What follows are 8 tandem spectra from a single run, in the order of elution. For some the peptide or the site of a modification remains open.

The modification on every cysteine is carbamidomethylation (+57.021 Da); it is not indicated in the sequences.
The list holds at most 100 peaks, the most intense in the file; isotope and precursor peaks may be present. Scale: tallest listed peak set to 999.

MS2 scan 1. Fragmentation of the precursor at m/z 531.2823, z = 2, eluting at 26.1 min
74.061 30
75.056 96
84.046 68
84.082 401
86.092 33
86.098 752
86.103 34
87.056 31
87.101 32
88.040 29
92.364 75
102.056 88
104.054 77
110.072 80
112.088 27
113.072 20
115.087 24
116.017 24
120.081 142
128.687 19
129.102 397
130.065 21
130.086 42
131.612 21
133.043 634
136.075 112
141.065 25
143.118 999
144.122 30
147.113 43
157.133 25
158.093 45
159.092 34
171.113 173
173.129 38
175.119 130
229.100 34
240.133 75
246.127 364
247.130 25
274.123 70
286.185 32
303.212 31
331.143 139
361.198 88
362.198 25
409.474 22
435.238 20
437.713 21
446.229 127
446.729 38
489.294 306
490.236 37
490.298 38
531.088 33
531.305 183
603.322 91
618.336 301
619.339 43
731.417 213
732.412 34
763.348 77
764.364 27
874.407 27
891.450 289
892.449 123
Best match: GICIEWRK
How sure: 0.99
Mods: only the fixed ones
Calculated monoisotopic mass: 1060.5488 Da
Error: +1.2 ppm
Order taken from the database: G1-I2
Assigned peaks: 84.05 is imm(E-H2O), 84.08 is imm(K-NH3), 86.10 is imm(L/I), 87.10 is imm(L/I) isotope, 102.06 is imm(E), 112.09 is imm(R-NH3), 129.10 is y(1)-H2O, 130.09 is y(1)-NH3, 133.04 is imm(C(cam)), 143.12 is a(2), 144.12 is a(2) isotope, 147.11 is y(1), 159.09 is imm(W), 171.11 is b(2), 246.13 is int. IC-CO, 247.13 is int. IC-CO isotope, 274.12 is int. IC, 286.19 is y(2)-NH3, 303.21 is y(2), 331.14 is b(3), 437.71 is y(6)-NH3^2+, 446.23 is y(6)^2+, 446.73 is y(6)^2+ isotope, 489.29 is y(3), 490.30 is y(3) isotope, 618.34 is y(4), 619.34 is y(4) isotope, 731.42 is y(5), 891.45 is y(6), 892.45 is y(6) isotope

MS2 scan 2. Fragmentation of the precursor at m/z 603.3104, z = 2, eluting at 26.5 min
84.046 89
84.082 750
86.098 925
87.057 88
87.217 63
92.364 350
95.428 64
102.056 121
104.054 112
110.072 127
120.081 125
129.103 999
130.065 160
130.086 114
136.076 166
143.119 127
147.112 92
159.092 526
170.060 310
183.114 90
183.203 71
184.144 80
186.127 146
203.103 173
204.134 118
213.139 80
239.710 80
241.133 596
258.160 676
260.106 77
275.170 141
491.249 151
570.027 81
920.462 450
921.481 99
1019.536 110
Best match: WVNTTLSEAGK
How sure: 0.99
Mods: none
Calculated monoisotopic mass: 1204.6088 Da
Error: -2.1 ppm
Order taken from the database: N3-L6, S7-E8
Assigned peaks: 84.05 is imm(E-H2O), 84.08 is imm(K-NH3), 86.10 is imm(L/I), 87.06 is imm(N), 102.06 is imm(E), 129.10 is y(1)-H2O, 130.09 is y(1)-NH3, 147.11 is y(1), 159.09 is imm(W), 204.13 is y(2), 258.16 is a(2), 275.17 is y(3), 491.25 is y(5), 920.46 is y(9), 1019.54 is y(10)

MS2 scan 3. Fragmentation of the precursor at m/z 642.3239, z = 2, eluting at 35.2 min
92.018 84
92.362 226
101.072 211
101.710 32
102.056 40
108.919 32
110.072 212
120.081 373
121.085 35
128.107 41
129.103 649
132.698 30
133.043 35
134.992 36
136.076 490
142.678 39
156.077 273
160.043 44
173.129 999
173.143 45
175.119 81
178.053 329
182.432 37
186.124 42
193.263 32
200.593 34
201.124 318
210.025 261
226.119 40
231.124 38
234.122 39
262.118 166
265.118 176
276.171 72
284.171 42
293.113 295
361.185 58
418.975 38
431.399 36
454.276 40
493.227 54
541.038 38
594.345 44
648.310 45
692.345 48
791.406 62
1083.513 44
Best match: TVYEVFNFKH
How sure: 0.98
Mods: none
Calculated monoisotopic mass: 1282.6346 Da
Error: -1.1 ppm
Order taken from the database: T1-V2, Y3-E4, F6-F8
Assigned peaks: 102.06 is imm(E), 110.07 is imm(H), 120.08 is imm(F), 121.09 is imm(F) isotope, 136.08 is imm(Y), 156.08 is y(1), 173.13 is a(2), 201.12 is b(2), 234.12 is int. FN-CO, 262.12 is int. FN, 265.12 is int. YE-CO, 276.17 is int. FK, 284.17 is y(2), 293.11 is int. YE, 361.19 is int. VFN, 493.23 is b(4), 692.35 is y(5), 791.41 is y(6), 1083.51 is y(8)

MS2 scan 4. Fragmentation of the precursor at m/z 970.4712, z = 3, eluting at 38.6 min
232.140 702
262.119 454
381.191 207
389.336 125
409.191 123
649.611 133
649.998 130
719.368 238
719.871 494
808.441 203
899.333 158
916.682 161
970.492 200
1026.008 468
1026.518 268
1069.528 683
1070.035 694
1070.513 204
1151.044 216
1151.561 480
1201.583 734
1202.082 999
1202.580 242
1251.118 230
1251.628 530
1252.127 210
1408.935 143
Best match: GFGFVTYSGVNEVDAAMEARPHKVDGR
How sure: 0.90
Mods: none
Calculated monoisotopic mass: 2908.3926 Da
Error: -0.3 ppm
Order taken from the database: G1-G3, G9-D14, A15-R20, P21-D25, G26-R27
Assigned peaks: 232.14 is y(2), 262.12 is b(3), 381.19 is a(4), 409.19 is b(4), 719.37 is y(13)^2+, 808.44 is y(7), 1026.01 is y(19)^2+, 1026.52 is y(19)^2+ isotope, 1069.53 is y(20)^2+, 1070.04 is y(20)^2+ isotope, 1151.04 is y(21)^2+, 1201.58 is y(22)^2+, 1202.08 is y(22)^2+ isotope, 1202.58 is y(22)^2+ 2nd isotope, 1251.12 is y(23)^2+, 1251.63 is y(23)^2+ isotope, 1252.13 is y(23)^2+ 2nd isotope

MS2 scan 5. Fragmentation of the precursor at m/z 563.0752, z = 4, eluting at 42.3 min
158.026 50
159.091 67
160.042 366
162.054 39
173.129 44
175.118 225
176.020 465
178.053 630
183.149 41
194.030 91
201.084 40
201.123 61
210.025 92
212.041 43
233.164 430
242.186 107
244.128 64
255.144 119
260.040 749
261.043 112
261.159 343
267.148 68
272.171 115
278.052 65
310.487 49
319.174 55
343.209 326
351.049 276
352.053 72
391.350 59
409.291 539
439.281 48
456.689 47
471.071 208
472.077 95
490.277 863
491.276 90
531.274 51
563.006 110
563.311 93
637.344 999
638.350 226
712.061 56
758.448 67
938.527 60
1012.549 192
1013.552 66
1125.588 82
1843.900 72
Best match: FIIKPIDKKAPDFVFFAPR
How sure: 0.90
Mods: none
Calculated monoisotopic mass: 2248.2772 Da
Error: -2.5 ppm
Order taken from the database: F1-I2, K4-V14
Assigned peaks: 175.12 is y(1), 233.16 is a(2), 242.19 is int. IK, 244.13 is int. DK, 255.14 is y(2)-NH3, 261.16 is b(2), 272.17 is y(2), 319.17 is y(5)^2+, 343.21 is y(3), 490.28 is y(4), 491.28 is y(4) isotope, 637.34 is y(5), 638.35 is y(5) isotope, 938.53 is y(16)^2+

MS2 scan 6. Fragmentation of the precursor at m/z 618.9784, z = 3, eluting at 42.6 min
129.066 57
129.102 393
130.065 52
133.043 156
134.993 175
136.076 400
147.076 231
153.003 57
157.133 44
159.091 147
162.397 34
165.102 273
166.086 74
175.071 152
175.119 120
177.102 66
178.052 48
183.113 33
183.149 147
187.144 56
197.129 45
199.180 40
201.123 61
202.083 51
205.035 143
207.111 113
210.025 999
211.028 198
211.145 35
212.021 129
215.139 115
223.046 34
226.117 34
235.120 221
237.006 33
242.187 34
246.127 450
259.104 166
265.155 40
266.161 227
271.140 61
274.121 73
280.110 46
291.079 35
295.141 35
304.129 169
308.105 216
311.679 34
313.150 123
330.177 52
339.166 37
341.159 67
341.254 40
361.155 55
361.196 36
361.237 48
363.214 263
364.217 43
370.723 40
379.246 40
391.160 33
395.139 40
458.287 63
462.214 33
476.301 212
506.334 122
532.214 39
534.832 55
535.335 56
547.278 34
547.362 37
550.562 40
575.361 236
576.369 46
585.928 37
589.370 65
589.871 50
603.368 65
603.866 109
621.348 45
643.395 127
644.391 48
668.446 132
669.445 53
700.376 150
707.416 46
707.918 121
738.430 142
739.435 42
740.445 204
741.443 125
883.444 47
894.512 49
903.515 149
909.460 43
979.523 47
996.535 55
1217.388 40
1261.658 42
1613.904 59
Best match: SSFCLSNGVYPHKLVF
How sure: 0.99
Mods: only the fixed ones
Calculated monoisotopic mass: 1853.9134 Da
Error: -0.0 ppm
Order taken from the database: F3-V9, K13-L14
Assigned peaks: 133.04 is imm(C(cam)), 136.08 is imm(Y), 147.08 is a(2), 166.09 is y(1), 175.07 is b(2), 265.16 is y(2), 304.13 is b(3)-H2O, 370.72 is y(6)^2+, 506.33 is y(4), 643.40 is y(5), 740.45 is y(6), 741.44 is y(6) isotope, 903.52 is y(7)

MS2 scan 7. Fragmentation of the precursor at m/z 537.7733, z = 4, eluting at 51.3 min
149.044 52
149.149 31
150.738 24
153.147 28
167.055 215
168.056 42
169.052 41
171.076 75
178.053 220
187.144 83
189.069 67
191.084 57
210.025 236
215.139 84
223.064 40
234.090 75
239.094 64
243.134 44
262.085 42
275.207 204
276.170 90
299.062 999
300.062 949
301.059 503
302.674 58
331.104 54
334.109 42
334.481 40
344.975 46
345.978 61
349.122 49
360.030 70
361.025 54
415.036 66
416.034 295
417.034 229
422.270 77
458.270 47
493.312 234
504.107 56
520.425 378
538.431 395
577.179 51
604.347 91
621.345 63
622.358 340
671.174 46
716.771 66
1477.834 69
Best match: CTSMDFLKTLDTLEAFKK
How sure: 0.90
Mods: only the fixed ones
Calculated monoisotopic mass: 2147.0643 Da
Error: -0.1 ppm
Order taken from the database: C1-T2, M4-L13
Assigned peaks: 234.09 is a(2), 262.09 is b(2), 275.21 is y(2), 302.67 is y(5)-H2O^2+, 331.10 is b(3)-H2O, 334.11 is int. SMD, 349.12 is b(3), 422.27 is y(3), 493.31 is y(4), 577.18 is b(5)-H2O, 604.35 is y(5)-H2O, 622.36 is y(5)

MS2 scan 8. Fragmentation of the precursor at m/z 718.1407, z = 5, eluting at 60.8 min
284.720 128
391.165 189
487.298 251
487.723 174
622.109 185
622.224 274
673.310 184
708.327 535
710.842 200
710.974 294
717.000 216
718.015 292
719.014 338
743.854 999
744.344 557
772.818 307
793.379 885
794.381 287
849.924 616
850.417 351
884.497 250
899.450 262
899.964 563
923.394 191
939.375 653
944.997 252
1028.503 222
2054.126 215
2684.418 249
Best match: ALDHNGDSEVDFNEFVVLVAALTCACHDRSPK
How sure: 0.60
Assigned peaks: 487.30 is y(4), 708.33 is y(12)^2+, 743.85 is y(13)^2+, 793.38 is y(14)^2+, 849.92 is y(15)^2+, 899.45 is y(16)^2+, 939.38 is b(9)

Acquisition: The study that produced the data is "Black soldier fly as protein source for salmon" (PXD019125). Species sampled: Salmo salar. Skin mucus soluble protein (20 µg in PBS, pH 8 with ammonium bicarbonate) digested with trypsin overnight; nanoLC (Ultimate 3000) coupled to Q Exactive LC-MS/MS; MaxQuant label-free (MaxLFQ) quantification against salmon proteome. Sample details: material: skin mucus; time: 7 weeks of feeding. The protein sample was treated with trypsin for digestion. The fragmentation method was HCD, and the measurements were made on Q Exactive.